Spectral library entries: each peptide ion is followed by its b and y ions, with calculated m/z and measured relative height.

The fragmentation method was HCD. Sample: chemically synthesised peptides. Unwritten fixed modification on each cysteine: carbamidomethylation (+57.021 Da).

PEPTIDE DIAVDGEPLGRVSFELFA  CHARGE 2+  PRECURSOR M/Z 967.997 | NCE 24
#1 229.12,1 = b2
#2 237.12,2 = y2
#3 300.16,6 = b3
#4 399.22,2 = b4
#5 514.25,1 = b5
#6 700.31,4 = b7
#7 793.40,4 = b15++
#8 812.42,2 = y7
#9 849.94,5 = b16++
#10 910.45,2 = b9
#11 910.48,2 = y17++
#12 968.52,100 = y8
#13 1025.54,1 = y9
#14 1222.64,2 = b12
#15 1235.68,8 = y11

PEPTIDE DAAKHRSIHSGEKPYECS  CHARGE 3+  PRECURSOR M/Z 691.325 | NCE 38
#1 106.05,11 = y1
#2 187.07,62 = b2
#3 258.11,9 = b3
#4 266.08,100 = y2
#5 383.70,7 = b7++
#6 386.20,5 = b4
#7 395.12,10 = y3
#8 440.24,13 = b8++
#9 508.77,63 = b9++
#10 552.29,24 = b10++
#11 597.25,10 = y10++
#12 645.32,82 = b12++
#13 655.24,53 = y5
#14 679.36,8 = b6
#15 709.37,63 = b13++
#16 757.89,15 = b14++
#17 766.40,19 = b7
#18 783.33,11 = y6
#19 839.43,19 = b15++
#20 843.89,23 = y14++
#21 879.48,29 = b8
#22 903.95,29 = b16++
#23 907.93,11 = y15++
#24 943.45,8 = y16++
#25 969.40,8 = y8
#26 1016.54,20 = b9
#27 1056.43,23 = y9
#28 1160.59,6 = b11
#29 1193.49,7 = y10
#30 1289.63,7 = b12
#31 1417.73,6 = b13

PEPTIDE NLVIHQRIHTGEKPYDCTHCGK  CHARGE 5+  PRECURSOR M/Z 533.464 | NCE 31
#1 147.11,50 = y1
#2 204.13,32 = y2
#3 228.13,95 = b2
#4 327.20,36 = b3
#5 364.16,51 = y3
#6 379.82,48 = y9+++
#7 501.22,52 = y4
#8 569.23,94 = y9++
#9 602.27,24 = y5
#10 696.32,66 = y17+++
#11 742.01,100 = y18+++
#12 762.30,32 = y6
#13 776.83,29 = y13++
#14 877.33,21 = y7
#15 1137.45,23 = y9

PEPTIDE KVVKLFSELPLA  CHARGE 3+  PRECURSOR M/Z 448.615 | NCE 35
#1 203.14,24 = y2
#2 228.17,20 = b2
#3 284.71,1 = b5++
#4 300.19,14 = y3
#5 327.24,54 = b3
#6 358.25,1 = b6++
#7 401.76,4 = b7++
#8 455.33,12 = b4
#9 466.28,90 = b8++
#10 522.83,100 = b9++
#11 568.42,20 = b5
#12 571.35,22 = b10++
#13 715.49,12 = b6
#14 802.52,5 = b7
#15 931.56,50 = b8
#16 1044.65,27 = b9
#17 1141.70,1 = b10

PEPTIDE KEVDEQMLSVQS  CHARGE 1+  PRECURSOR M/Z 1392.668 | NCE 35
#1 234.11,24 = y2
#2 258.14,35 = b2
#3 357.21,61 = b3
#4 472.24,89 = b4
#5 601.28,66 = b5
#6 729.34,94 = b6
#7 860.38,100 = b7
#8 973.47,69 = b8
#9 1060.50,31 = b9
#10 1159.57,19 = b10

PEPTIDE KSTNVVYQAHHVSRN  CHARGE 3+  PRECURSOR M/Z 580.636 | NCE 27
#1 306.66,9 = y5++
#2 375.19,11 = y6++
#3 376.19,9 = y3
#4 410.71,6 = y7++
#5 475.26,13 = y4
#6 556.27,11 = y9++
#7 564.79,19 = b10++
#8 605.81,33 = y10++
#9 612.32,24 = y5
#10 633.32,18 = b11++
#11 655.34,15 = y11++
#12 682.86,8 = b12++
#13 712.36,11 = y12++
#14 749.38,10 = y6
#15 762.89,38 = y13++
#16 792.43,6 = b7
#17 806.40,100 = y14++
#18 991.52,9 = b9
#19 1128.58,7 = b10

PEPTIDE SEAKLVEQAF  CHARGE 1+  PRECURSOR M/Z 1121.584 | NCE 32
#1 166.09,5 = y1
#2 217.08,26 = b2
#3 288.12,20 = b3
#4 416.21,26 = b4
#5 529.30,100 = b5
#6 628.37,53 = b6
#7 757.41,23 = b7
#8 834.47,9 = y7
#9 885.47,11 = b8
#10 905.51,8 = y8
#11 956.50,8 = b9

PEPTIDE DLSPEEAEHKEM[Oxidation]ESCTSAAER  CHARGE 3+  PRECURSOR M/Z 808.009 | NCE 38
#1 175.12,89 = y1
#2 229.12,100 = b2
#3 304.16,7 = y2
#4 316.15,17 = b3
#5 375.20,18 = y3
#6 446.24,20 = y4
#7 533.27,43 = y5
#8 634.32,43 = y6
#9 707.80,10 = y12++
#10 776.33,21 = y13++
#11 794.35,38 = y7
#12 871.37,6 = b8
#13 876.37,7 = y15++
#14 881.38,60 = y8
#15 940.89,8 = y16++
#16 1005.41,11 = y17++
#17 1010.42,29 = y9
#18 1157.46,8 = y10
#19 1286.50,12 = y11

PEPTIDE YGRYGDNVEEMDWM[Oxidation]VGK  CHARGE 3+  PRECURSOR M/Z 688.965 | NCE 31
#1 147.11,46 = y1
#2 204.13,26 = y2
#3 303.20,17 = y3
#4 377.19,10 = b3
#5 413.68,14 = b7++
#6 450.24,14 = y4
#7 463.21,14 = b8++
#8 636.32,25 = y5
#9 712.30,34 = b6
#10 751.34,30 = y6
#11 826.35,100 = b7
#12 882.38,19 = y7
#13 925.42,29 = b8
#14 1011.43,19 = y8
#15 1054.46,18 = b9
#16 1140.47,14 = y9
#17 1183.50,9 = b10

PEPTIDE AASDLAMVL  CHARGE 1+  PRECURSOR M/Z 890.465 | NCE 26
#1 345.14,14 = b4
#2 458.22,47 = b5
#3 529.26,88 = b6
#4 660.30,100 = b7
#5 759.37,61 = b8

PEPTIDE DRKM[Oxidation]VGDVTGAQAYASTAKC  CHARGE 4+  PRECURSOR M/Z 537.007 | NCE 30
#1 179.05,16 = y1
#2 283.63,2 = y5++
#3 307.14,20 = y2
#4 378.18,19 = y3
#5 382.86,3 = b11+++
#6 400.68,7 = y7++
#7 409.69,3 = b7++
#8 425.54,5 = b12+++
#9 449.22,10 = b13+++
#10 479.23,21 = y4
#11 509.75,6 = b9++
#12 538.26,37 = b10++
#13 547.27,2 = b4
#14 556.27,4 = b16+++
#15 566.26,77 = y5
#16 573.78,49 = b11++
#17 637.30,73 = y6
#18 637.81,84 = b12++
#19 646.33,4 = b5
#20 664.32,11 = y13++
#21 673.33,100 = b13++
#22 754.86,10 = b14++
#23 800.36,23 = y7
#24 818.38,4 = b7
#25 871.40,9 = y8
#26 917.45,3 = b8
#27 1146.56,3 = b11

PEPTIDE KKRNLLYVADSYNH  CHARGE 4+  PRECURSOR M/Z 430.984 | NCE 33
#1 129.10,10 = b2++
#2 156.08,73 = y1
#3 217.10,1 = y3++
#4 260.61,4 = y4++
#5 270.12,34 = y2
#6 306.20,1 = b7+++
#7 318.12,1 = y5++
#8 320.72,3 = b5++
#9 339.22,1 = b8+++
#10 377.26,28 = b6++
#11 413.30,4 = b3
#12 433.18,15 = y3
#13 458.79,100 = b7++
#14 508.32,47 = b8++
#15 520.22,19 = y4
#16 527.34,1 = b4
#17 543.84,8 = b9++
#18 601.36,2 = b10++
#19 635.24,15 = y5
#20 640.43,4 = b5
#21 706.28,4 = y6
#22 753.51,8 = b6
#23 916.57,5 = b7